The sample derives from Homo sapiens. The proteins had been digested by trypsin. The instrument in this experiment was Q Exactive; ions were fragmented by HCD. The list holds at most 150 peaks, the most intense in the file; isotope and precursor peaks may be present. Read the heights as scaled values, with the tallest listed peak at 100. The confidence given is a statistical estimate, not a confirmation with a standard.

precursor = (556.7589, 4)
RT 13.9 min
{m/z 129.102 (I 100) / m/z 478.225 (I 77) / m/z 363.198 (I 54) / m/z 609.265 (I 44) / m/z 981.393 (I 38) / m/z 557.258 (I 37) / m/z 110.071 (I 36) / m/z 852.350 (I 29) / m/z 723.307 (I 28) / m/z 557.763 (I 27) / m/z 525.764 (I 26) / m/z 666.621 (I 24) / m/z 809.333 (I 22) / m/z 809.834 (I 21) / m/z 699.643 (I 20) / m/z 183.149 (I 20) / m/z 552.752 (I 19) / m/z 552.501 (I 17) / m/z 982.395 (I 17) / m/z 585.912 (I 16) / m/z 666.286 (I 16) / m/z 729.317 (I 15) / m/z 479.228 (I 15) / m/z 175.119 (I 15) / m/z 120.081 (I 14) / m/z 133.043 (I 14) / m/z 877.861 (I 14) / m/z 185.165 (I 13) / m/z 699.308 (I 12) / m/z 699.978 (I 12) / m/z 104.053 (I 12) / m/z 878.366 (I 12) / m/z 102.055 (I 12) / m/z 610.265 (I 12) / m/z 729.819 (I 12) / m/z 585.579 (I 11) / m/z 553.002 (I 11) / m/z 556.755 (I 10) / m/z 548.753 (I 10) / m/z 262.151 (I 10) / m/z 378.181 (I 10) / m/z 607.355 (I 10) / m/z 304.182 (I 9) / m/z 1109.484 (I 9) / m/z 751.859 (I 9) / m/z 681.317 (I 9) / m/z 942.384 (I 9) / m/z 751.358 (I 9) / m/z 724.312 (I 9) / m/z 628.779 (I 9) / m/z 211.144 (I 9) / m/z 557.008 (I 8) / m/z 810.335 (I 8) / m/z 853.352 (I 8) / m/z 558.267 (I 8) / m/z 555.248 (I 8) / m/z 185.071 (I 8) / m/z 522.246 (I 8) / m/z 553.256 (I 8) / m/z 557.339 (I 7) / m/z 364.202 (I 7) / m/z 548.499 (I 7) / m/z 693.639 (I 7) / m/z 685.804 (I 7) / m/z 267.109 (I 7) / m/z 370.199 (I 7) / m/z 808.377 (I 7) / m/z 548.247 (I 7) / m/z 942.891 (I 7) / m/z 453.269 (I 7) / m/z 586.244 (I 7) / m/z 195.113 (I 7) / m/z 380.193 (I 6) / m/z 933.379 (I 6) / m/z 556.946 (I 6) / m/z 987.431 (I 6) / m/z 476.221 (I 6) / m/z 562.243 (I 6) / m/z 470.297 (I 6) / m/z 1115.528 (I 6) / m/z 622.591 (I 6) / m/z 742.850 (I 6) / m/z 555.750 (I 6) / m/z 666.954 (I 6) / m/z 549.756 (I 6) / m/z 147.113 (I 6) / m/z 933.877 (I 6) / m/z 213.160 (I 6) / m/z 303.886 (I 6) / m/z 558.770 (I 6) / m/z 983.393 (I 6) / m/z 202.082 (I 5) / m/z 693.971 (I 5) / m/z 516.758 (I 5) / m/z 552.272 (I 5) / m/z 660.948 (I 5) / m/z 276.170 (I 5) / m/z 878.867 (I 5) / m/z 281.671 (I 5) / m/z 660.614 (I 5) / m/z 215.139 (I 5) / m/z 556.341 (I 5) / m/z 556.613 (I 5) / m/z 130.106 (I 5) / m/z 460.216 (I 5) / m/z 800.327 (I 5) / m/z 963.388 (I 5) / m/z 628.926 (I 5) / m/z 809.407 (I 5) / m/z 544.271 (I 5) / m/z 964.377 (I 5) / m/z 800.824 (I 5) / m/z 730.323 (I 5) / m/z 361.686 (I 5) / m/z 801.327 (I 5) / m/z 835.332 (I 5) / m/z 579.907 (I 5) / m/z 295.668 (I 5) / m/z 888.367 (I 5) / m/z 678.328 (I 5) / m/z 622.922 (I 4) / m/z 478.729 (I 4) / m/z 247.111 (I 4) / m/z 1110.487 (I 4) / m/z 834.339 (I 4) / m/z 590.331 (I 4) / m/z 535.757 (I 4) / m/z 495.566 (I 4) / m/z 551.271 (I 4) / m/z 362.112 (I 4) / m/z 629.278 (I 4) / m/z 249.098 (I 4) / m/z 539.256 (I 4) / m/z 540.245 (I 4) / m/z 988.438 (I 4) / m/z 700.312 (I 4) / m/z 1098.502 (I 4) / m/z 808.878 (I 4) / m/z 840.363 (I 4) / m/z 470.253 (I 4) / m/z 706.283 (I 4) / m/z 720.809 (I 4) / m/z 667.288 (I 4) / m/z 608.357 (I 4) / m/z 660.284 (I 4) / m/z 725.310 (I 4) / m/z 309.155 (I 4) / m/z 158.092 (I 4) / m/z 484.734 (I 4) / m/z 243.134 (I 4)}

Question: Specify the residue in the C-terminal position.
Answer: Arginine, symbol R.

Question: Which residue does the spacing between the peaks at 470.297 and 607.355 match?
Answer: Here the gap is 137.058, a match for histidine (H) with its residue mass of 137.059.

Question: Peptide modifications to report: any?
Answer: Affirmative: carbamidomethylation on C6.

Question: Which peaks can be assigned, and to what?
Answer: 175.12 y1 +R, 262.15 y2 +S, 363.20 y3 +T, 478.23 y4 +D, 609.27 y5 +M, 723.31 y6 +N, 852.35 y7 +E, 981.39 y8 +E, 1109.48 y9 +K, 628.78 y10++ +F, 685.80 y11++ +N, 729.32 y12++ +S, 809.33 y13++ +C(cam), 877.86 y14++ +H, 585.58 y14+++, 942.38 y15++ +E, 666.29 y16+++ +I, 699.31 y17+++ +V, 470.30 b4, 607.36 b5 +H, 304.18 b5++, 484.73 b8++ +C(cam)SN, 1115.53 b9 +F, 751.36 b12++ +KEE, 808.38 b13++ +N, 539.26 b13+++, 158.09 y1-NH3, 460.22 y4-H2O, 706.28 y6-NH3, 834.34 y7-H2O, 963.39 y8-H2O, 720.81 y12-NH3++, 800.33 y13-H2O++, 933.38 y15-H2O++, 211.14 b2-NH3, 453.27 b4-NH3, 590.33 b5-NH3, 295.67 b5-NH3++, 476.22 b8-NH3++, 1098.50 b9-NH3, 678.33 b11-NH3++, 742.85 b12-NH3++, 552.50 prec-NH3++++, 556.76 prec++++, 185.17 int(VI-CO), 202.08 int(SN), 213.16 int(VI), 215.14 int(IE-CO), 243.13 int(IE), 249.10 int(EH-H2O), 267.11 int(EH), 276.17 int(FK), 362.11 int(C(cam)SN), 380.19 int(IEH), 102.06 imm. E, 104.05 imm. M, 110.07 imm. H, 120.08 imm. F, 133.04 imm. C(cam), 364.20 y3 isotope, 479.23 y4 isotope, 552.75 prec-NH3++++ isotope, 553.00 prec-NH3++++ 2nd isotope, 553.26 prec-NH3++++ 3rd isotope, 557.01 prec++++ isotope, 585.91 y14+++ isotope, 586.24 y14+++ 2nd isotope, 608.36 b5 isotope, 610.27 y5 isotope, 629.28 y10++ isotope, 666.62 y16+++ isotope, 666.95 y16+++ 2nd isotope, 667.29 y16+++ 3rd isotope, 699.64 y17+++ isotope, 699.98 y17+++ 2nd isotope, 700.31 y17+++ 3rd isotope, 724.31 y6 isotope, 725.31 y6 2nd isotope, 729.82 y12++ isotope, 730.32 y12++ 2nd isotope, 751.86 b12++ isotope, 800.82 y13-H2O++ isotope, 801.33 y13-H2O++ 2nd isotope, 808.88 b13++ isotope, 809.83 y13++ isotope, 810.34 y13++ 2nd isotope, 853.35 y7 isotope, 878.37 y14++ isotope, 878.87 y14++ 2nd isotope, 933.88 y15-H2O++ isotope, 942.89 y15++ isotope, 982.40 y8 isotope, 983.39 y8 2nd isotope, 1110.49 y9 isotope

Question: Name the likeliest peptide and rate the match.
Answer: KVIEHC(cam)SNFKEENMDTSR (prob. 0.99)

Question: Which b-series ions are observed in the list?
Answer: b4, b5, b8, b9, b12 and b13.

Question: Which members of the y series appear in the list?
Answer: y1, y2, y3, y4, y5, y6, y7, y8, y9, y10, y11, y12, y13, y14, y15, y16 and y17.

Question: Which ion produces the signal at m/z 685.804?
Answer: The peak at m/z 685.804 is assigned to y11++, which represents the last 11 residues (NFKEENMDTSR), charge 2+.

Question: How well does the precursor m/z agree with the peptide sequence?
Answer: Referenced to the computed m/z of 556.7585, the error is +0.7 ppm.